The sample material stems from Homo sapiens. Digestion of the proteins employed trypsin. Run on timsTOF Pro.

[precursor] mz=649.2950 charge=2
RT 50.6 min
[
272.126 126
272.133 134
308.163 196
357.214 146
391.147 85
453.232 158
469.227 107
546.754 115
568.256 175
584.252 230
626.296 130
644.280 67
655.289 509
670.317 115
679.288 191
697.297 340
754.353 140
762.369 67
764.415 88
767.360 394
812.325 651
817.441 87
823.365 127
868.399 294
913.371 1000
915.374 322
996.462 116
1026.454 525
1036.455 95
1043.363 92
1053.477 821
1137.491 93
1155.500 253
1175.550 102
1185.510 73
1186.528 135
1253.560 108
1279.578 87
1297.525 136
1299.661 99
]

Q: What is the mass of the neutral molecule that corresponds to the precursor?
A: (m/z − 1.00728) × 2 = 1296.575 Da.

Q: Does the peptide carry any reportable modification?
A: No modifications to list.

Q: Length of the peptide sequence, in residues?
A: Peptide length = 11 residues.

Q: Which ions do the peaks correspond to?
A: 272.126 -> b3; 453.232 -> y3; 568.256 -> y4; 679.288 -> y5-H2O; 697.297 -> y5; 812.325 -> y6; 913.371 -> y7; 1026.454 -> y8; 1137.491 -> y9-H2O; 1155.500 -> y9

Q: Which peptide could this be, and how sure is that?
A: AAELTDEDFMR - very high, 99%

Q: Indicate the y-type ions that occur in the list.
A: y3, y4, y5, y6, y7, y8 and y9.